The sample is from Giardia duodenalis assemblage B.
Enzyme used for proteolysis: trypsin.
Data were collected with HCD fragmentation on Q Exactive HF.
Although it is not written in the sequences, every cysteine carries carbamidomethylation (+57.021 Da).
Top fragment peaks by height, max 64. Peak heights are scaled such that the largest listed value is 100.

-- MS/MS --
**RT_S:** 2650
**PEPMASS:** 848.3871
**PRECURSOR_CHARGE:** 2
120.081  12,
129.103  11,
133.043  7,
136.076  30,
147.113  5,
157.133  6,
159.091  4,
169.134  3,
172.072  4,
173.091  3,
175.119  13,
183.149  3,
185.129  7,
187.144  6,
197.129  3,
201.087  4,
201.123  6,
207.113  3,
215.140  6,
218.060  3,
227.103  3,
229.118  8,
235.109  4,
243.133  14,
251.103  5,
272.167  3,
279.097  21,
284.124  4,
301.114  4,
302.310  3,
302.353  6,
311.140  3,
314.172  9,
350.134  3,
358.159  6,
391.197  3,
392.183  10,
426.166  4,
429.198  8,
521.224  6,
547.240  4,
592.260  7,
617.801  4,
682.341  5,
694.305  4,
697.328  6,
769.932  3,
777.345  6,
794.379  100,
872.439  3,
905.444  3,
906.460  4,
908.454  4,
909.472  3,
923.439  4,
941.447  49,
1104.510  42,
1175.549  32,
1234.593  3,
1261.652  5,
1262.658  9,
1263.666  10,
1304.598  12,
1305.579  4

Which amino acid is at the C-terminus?
Arginine, i.e. R.

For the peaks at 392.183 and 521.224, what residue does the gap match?
The distance between the peaks is 129.041, which fits the residue mass of glutamate (E), 129.043.

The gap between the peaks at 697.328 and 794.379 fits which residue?
The observed gap, 97.051, agrees with the residue mass of proline (P), 97.053.

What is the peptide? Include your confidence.
YDLEAYFPGSNTYR (confidence 99%)

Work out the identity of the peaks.
mz,ion
120.081,imm F
136.076,imm Y
173.091,int EA-CO
175.119,y(1)
201.087,int EA
201.123,int DL-CO
207.113,int AY-CO
215.140,int LE-CO
229.118,int DL
235.109,int AY
243.133,int LE
251.103,a(2)
279.097,b(2)
311.140,int YF
314.172,int LEA
358.159,int DLE
392.183,b(3)
429.198,int DLEA
521.224,b(4)
592.260,b(5)
697.328,y(6)
777.345,y(7)-NH3
794.379,y(7)
923.439,y(8)-H2O
941.447,y(8)
1104.510,y(9)
1175.549,y(10)
1304.598,y(11)

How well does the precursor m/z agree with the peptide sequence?
Theory gives m/z 848.3861; the error is then +1.2 ppm.

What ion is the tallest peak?
What appears at m/z 794.379 is y(7), namely the last 7 residues (PGSNTYR), charge 1+.

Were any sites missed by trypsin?
Zero.